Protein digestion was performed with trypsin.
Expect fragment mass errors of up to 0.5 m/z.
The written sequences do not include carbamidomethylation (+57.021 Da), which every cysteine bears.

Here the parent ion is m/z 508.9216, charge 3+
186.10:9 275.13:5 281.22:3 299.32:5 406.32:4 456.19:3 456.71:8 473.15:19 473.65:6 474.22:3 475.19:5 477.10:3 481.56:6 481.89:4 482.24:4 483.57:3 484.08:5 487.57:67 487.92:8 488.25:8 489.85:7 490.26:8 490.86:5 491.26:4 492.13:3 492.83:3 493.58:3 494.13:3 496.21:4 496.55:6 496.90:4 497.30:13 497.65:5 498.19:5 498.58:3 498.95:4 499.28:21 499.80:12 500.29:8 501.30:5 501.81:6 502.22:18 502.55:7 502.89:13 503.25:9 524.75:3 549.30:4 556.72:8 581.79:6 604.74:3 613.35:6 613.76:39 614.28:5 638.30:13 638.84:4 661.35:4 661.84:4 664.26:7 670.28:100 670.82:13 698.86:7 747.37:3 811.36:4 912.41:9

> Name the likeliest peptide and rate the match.
GKINSITM[Oxidation]DNCKK
Probability correct: 99%
Alternative assignments: -

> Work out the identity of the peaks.
ion	m/z
y4	549.30
y5	664.26
y6	811.36
y6 2+	406.32
y7	912.41
y7 2+	456.71
y9 2+	556.72
y10 2+	613.76
y11 2+	670.28
b2	186.10
b6	613.35
b3-H2O	281.22
b5-H2O	482.24
precursor-H2O 3+	502.89